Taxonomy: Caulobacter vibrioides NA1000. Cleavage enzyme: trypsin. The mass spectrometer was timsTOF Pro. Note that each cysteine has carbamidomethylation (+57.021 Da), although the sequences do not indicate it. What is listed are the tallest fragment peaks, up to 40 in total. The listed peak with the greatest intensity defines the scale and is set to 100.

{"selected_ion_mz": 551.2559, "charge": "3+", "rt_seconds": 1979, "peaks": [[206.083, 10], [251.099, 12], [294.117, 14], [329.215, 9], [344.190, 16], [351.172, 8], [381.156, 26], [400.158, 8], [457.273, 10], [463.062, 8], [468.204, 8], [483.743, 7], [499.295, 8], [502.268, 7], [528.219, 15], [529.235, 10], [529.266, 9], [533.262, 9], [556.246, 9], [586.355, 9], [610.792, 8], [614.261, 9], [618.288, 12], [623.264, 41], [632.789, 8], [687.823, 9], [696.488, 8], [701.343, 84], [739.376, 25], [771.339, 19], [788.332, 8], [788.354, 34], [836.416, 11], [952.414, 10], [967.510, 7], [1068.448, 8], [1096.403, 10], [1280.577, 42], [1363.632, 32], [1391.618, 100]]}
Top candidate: SKGAIEDYFDHQIE (80%)
Precursor neutral mass: 1650.746 Da
Fragment ions: b4 344.19 | b7(2+) 351.17 | int FDH 400.16 | b5 457.27 | int FDHQ 528.22 | b7 701.34 | y6 788.35 | b12 1391.62